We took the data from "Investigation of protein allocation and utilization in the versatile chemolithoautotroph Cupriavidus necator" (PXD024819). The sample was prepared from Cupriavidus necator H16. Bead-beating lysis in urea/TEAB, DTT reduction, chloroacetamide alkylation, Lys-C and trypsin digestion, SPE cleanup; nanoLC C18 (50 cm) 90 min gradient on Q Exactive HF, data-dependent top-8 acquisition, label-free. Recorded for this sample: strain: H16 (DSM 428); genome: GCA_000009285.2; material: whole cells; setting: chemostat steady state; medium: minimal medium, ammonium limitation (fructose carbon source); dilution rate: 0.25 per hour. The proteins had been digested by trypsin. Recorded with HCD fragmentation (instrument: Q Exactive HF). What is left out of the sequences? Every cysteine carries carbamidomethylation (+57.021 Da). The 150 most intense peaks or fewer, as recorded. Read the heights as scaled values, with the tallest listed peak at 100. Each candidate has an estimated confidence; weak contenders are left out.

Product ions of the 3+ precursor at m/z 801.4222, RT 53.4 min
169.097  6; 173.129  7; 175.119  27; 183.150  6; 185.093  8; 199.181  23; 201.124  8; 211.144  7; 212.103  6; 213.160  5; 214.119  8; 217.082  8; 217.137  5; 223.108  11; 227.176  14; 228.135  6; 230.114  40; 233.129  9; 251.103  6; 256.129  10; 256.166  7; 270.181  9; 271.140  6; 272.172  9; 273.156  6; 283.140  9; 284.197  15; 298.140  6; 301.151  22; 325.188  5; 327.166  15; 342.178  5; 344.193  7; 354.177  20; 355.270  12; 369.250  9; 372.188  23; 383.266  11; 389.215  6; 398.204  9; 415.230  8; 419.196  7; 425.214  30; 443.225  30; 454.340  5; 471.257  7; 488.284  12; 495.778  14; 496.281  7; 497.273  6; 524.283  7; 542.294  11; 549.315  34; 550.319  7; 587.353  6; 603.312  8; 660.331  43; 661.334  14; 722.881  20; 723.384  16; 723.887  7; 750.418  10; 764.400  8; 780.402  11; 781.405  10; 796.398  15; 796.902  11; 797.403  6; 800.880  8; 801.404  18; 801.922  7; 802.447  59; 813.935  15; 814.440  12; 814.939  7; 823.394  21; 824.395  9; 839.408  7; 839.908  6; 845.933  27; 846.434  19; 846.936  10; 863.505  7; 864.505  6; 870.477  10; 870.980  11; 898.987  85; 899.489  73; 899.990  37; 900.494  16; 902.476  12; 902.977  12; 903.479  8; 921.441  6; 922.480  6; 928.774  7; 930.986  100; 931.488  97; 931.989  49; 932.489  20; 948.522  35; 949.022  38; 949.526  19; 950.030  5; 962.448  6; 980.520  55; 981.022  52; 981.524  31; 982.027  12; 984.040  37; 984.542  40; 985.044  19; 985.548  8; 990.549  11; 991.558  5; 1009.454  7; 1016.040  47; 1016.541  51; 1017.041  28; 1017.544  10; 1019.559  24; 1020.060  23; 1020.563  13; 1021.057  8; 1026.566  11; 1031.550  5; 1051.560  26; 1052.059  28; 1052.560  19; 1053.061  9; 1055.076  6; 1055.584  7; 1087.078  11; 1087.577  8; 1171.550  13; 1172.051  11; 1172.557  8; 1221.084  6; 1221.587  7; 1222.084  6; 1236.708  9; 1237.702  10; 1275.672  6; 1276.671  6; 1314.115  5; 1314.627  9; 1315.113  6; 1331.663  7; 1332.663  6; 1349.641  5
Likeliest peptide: TGAAAAVGLVM(ox)PELDGRLDGFAVR, probability 99%
Modifications: oxidation on M11; Molecular formula: C104H172N30O33S; Calculated mass: 2401.2424 Da; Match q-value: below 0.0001; Stretches of unproven order: T1-A3, P12-D15, G16-R17, L18-D19, G20-V23
Labelled peaks: 175.119 [y1]; 549.315 [y5]; 389.215 [y7^2]; 990.549 [y9]; 495.778 [y9^2]; 722.881 [y13^2]; 796.398 [y14^2]; 845.933 [y15^2]; 902.476 [y16^2]; 930.986 [y17^2]; 980.520 [y18^2]; 1016.040 [y19^2]; 1051.560 [y20^2]; 1087.078 [y21^2]; 230.114 [b3]; 301.151 [b4]; 372.188 [b5]; 443.225 [b6]; 542.294 [b7]; 764.400 [y14-CH4SO^2]; 813.935 [y15-CH4SO^2]; 870.477 [y16-CH4SO^2]; 898.987 [y17-CH4SO^2]; 922.480 [y17-NH3^2]; 948.522 [y18-CH4SO^2]; 984.040 [y19-CH4SO^2]; 1019.559 [y20-CH4SO^2]; 1055.076 [y21-CH4SO^2]; 212.103 [b3-H2O]; 283.140 [b4-H2O]; 354.177 [b5-H2O]; 425.214 [b6-H2O]; 524.283 [b7-H2O]; 991.558 [b12-CH4SO]; 273.156 [a4]; 344.193 [a5]; 415.230 [a6]; 213.160 [internal-LV]; 214.119 [internal-AAA]; 228.135 [internal-AVG]; 270.181 [internal-VGL]; 271.140 [internal-GAAA]; 369.250 [internal-VGLV]; 496.281 [y9^2 13C]; 550.319 [y5 13C]; 723.384 [y13^2 13C]; 723.887 [y13^2 13C2]; 796.902 [y14^2 13C]; 797.403 [y14^2 13C2]; 814.440 [y15-CH4SO^2 13C]; 814.939 [y15-CH4SO^2 13C2]; 846.434 [y15^2 13C]; 846.936 [y15^2 13C2]; 870.980 [y16-CH4SO^2 13C]; 899.489 [y17-CH4SO^2 13C]; 899.990 [y17-CH4SO^2 13C2]; 900.494 [y17-CH4SO^2 13C3]; 902.977 [y16^2 13C]; 903.479 [y16^2 13C2]; 931.488 [y17^2 13C]; 931.989 [y17^2 13C2]; 932.489 [y17^2 13C3]; 949.022 [y18-CH4SO^2 13C]; 949.526 [y18-CH4SO^2 13C2]; 950.030 [y18-CH4SO^2 13C3]; 981.022 [y18^2 13C]; 981.524 [y18^2 13C2]; 982.027 [y18^2 13C3]; 984.542 [y19-CH4SO^2 13C]; 985.044 [y19-CH4SO^2 13C2]; 985.548 [y19-CH4SO^2 13C3]; 1016.541 [y19^2 13C]; 1017.041 [y19^2 13C2]; 1017.544 [y19^2 13C3]; 1020.060 [y20-CH4SO^2 13C]; 1020.563 [y20-CH4SO^2 13C2]; 1021.057 [y20-CH4SO^2 13C3]; 1052.059 [y20^2 13C]; 1052.560 [y20^2 13C2]; 1053.061 [y20^2 13C3]; 1055.584 [y21-CH4SO^2 13C]; 1087.577 [y21^2 13C]